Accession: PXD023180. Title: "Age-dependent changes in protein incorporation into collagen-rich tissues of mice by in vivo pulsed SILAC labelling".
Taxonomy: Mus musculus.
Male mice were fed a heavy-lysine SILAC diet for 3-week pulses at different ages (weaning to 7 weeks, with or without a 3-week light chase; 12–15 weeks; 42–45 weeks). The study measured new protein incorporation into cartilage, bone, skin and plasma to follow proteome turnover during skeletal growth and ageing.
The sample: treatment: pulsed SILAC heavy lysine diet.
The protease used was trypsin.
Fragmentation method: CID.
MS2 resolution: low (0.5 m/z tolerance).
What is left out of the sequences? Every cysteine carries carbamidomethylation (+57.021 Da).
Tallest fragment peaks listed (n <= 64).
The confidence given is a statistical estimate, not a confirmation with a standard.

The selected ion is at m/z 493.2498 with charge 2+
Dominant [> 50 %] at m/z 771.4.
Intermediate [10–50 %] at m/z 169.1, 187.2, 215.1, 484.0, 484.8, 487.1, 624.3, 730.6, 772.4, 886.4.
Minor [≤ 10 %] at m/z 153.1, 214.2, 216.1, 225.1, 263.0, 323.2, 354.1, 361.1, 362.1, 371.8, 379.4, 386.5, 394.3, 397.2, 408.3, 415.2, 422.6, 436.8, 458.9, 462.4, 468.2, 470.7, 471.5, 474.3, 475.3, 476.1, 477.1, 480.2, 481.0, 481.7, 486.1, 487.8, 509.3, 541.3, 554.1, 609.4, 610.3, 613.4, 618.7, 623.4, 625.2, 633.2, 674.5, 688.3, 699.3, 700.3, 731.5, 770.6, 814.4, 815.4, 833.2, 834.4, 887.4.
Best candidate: VDFDDIQK[Label:13C(6)] [firm, 99%]
Mods: a heavy SILAC label on K8
Elemental formula: C37[13C]6H66N10O16
Calculated mass: 984.4860 Da
Precursor mass error: -0.9 ppm
Bonds covered: 6 of 7
Taxon: Mus musculus
Stretches of unproven order: I6-Q7
Assigned peaks: 153.1 (y(1) +K[Label:13C(6)]) | 394.3 (y(3) +IQ) | 509.3 (y(4) +D) | 624.3 (y(5) +D) | 771.4 (y(6) +F) | 386.5 (y(6)++) | 886.4 (y(7) +D) | 215.1 (b(2) +VD) | 477.1 (b(4) +FD) | 187.2 (a(2)) | 484.0 (precursor-H2O++) | 625.2 (y(5) M+1) | 772.4 (y(6) M+1) | 887.4 (y(7) M+1)